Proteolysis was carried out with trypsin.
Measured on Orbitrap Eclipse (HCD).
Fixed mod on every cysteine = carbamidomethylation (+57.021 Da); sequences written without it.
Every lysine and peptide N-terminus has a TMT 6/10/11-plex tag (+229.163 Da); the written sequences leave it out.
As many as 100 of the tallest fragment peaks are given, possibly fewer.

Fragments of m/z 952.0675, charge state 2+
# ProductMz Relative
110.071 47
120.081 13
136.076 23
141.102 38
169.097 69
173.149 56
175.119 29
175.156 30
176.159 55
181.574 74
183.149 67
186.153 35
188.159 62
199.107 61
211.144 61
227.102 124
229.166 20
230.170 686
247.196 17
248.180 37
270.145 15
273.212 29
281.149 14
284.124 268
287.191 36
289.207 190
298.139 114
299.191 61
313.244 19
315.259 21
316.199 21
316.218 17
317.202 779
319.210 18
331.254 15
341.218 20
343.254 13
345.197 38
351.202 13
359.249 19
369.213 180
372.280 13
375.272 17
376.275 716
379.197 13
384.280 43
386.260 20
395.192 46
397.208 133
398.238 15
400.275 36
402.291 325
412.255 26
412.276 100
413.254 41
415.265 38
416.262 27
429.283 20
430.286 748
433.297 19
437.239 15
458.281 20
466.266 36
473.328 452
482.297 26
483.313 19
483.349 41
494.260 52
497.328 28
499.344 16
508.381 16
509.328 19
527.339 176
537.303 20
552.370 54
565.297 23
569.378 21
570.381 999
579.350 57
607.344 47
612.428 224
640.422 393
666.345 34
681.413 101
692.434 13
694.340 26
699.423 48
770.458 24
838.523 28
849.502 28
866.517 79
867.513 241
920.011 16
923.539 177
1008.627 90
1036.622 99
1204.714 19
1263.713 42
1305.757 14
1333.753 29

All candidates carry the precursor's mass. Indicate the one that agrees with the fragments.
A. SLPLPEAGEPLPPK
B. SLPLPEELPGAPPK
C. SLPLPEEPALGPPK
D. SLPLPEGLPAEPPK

D, peptide SLPLPEGLPAEPPK. Matched ions (b and y): 10 for A, 10 for B, 10 for C and 16 for D.

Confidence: confident, 99%
Annotated peaks: 141.102 is int PA-CO, 169.097 is int PA, 183.149 is int LP-CO, 199.107 is int PE-CO, 211.144 is int LP, 227.102 is int PE, 230.170 is whole tag, 284.124 is int PEG, 289.207 is a1, 298.139 is int PAE, 317.202 is b1, 359.249 is y1-NH3, 376.275 is y1, 395.192 is int PAEP, 397.208 is int LPEG, 402.291 is a2, 412.276 is b2-H2O, 430.286 is b2, 437.239 is int PLPE, 473.328 is y2, 494.260 is int PLPEG, 499.344 is a3, 509.328 is b3-H2O, 527.339 is b3, 552.370 is y3-H2O, 565.297 is int PEGLPA, 570.381 is y3, 607.344 is int PLPEGL, 612.428 is a4, 640.422 is b4, 681.413 is y4-H2O, 699.423 is y4, 770.458 is y5, 838.523 is a6, 849.502 is y6-H2O, 866.517 is b6, 867.513 is y6, 923.539 is b7, 1008.627 is a8, 1036.622 is b8, 1204.714 is b10, 1263.713 is y10, 1305.757 is a11, 1333.753 is b11